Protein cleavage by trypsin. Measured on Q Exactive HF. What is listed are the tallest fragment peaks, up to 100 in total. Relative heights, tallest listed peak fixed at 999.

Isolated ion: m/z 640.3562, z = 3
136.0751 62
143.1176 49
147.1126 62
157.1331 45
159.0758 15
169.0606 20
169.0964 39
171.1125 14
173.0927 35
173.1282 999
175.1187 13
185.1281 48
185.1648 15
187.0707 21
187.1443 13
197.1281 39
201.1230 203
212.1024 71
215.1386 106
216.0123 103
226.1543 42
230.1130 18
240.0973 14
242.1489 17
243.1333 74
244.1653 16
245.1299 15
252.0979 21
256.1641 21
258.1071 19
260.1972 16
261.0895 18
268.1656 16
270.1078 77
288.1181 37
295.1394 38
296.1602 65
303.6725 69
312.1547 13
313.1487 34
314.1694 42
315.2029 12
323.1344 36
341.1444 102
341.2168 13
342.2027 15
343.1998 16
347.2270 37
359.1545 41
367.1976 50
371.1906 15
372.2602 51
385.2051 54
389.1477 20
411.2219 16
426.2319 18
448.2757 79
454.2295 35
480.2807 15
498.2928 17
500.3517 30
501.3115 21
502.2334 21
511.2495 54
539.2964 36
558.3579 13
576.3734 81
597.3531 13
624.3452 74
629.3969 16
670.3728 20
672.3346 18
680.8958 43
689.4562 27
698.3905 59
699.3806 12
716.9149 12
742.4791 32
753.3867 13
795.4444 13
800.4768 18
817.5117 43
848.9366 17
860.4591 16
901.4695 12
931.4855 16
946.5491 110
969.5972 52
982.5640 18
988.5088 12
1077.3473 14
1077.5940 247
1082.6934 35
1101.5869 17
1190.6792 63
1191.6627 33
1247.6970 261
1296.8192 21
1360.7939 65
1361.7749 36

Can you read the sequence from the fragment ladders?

Given a precursor m/z of 640.3562 and a charge of 3+, the neutral mass equals 1918.047 Da.

From a start of water plus a proton (19.018), the y ions read from the C-terminal end:
y1 147.1126: +128.0948 = K
y2 260.1972: +113.0846 = L/I
y3 347.2270: +87.0298 = S
y4 448.2757: +101.0487 = T
y5 576.3734: +128.0977 = K
y6 689.4562: +113.0828 = L/I
y7 817.5117: +128.0555 = Q
y8 946.5491: +129.0374 = E
y9 1077.5940: +131.0449 = M
y10 1190.6792: +113.0852 = L/I
y11 1247.6970: +57.0178 = G
y12 1360.7939: +113.0969 = L/I
Subtract the last y ion from the whole peptide (MH+): 558.26 = a gap, left open

Together the steps give [558.26 Da]LGLMEQLKTSLK, with each open stretch written as its mass. Any L could be I.

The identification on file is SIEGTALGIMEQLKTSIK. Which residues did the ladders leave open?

SIEGTA accounts for the 558.26 gap (calc. 558.265).
Its calculated mass is 1918.045 Da, and the precursor gives 1918.047.

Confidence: 0.99
Peak assignments: 147.1126 y1 +K, 260.1972 y2 +I, 347.2270 y3 +S, 448.2757 y4 +T, 576.3734 y5 +K, 689.4562 y6 +L, 817.5117 y7 +Q, 946.5491 y8 +E, 1077.5940 y9 +M, 539.2964 y9++, 1190.6792 y10 +I, 1247.6970 y11 +G, 624.3452 y11++, 1360.7939 y12 +L, 680.8958 y12++, 795.4444 y15++ +GTA, 201.1230 b2 +SI, 558.3579 y5-H2O, 800.4768 y7-NH3, 312.1547 b3-H2O, 173.1282 a2, 143.1176 int LG-CO, 157.1331 int AL-CO, 159.0758 int GT, 169.0606 int EG-H2O, 171.1125 int LG, 173.0927 int TA, 185.1281 int AL, 187.0707 int EG, 212.1024 int GTA-H2O, 230.1130 int GTA, 240.0973 int EQ-H2O, 242.1489 int QL, 245.1299 int IM, 258.1071 int EQ, 261.0895 int ME, 270.1078 int EGT-H2O, 288.1181 int EGT, 343.1998 int GTAL, 359.1545 int EGTA, 371.1906 int EQL, 389.1477 int MEQ, 502.2334 int IMEQ
Looks chimeric with: EIAAIVPALEQETILNLLEKPKK [z=4] - 243.1333 b2, 314.1694 b3, 372.2602 y3, 385.2051 b4, 498.2928 b5, 500.3517 y4, 629.3969 y5, 742.4791 y6, 1082.6934 y9, 1296.8192 y11